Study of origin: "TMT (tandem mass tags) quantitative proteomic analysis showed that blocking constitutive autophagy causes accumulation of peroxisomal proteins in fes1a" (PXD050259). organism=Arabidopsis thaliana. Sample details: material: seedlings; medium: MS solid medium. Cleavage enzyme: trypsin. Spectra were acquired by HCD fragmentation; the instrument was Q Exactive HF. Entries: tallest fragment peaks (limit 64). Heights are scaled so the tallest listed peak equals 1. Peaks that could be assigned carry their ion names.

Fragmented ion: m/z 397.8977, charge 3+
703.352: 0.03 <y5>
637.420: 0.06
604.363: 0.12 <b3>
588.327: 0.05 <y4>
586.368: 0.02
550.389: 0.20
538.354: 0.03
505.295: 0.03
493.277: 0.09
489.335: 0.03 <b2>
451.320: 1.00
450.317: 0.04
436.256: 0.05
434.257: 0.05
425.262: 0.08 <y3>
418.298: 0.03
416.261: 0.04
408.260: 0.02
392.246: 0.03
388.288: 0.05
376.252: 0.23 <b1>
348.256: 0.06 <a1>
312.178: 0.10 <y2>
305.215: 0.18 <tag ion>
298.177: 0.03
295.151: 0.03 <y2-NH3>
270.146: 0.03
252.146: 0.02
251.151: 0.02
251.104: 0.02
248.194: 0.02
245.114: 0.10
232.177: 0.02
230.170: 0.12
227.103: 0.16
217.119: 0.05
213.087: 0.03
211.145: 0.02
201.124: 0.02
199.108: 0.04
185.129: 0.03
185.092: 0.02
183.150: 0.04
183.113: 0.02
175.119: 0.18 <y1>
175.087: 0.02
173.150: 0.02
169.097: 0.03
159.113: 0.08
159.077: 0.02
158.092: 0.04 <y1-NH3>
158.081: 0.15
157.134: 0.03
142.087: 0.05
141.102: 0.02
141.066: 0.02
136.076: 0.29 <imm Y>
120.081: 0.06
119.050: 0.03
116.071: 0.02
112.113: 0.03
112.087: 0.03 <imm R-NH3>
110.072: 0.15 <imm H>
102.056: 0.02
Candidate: (+304.21)-ALDYLHR
Chance of being right: 99%
Monoisotopic mass: 1190.6732 Da | Precursor mass error: -1.7 ppm | Share of listed intensity explained: 34% | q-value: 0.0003 | Observed mass: 1190.671 Da | Order taken from the database: none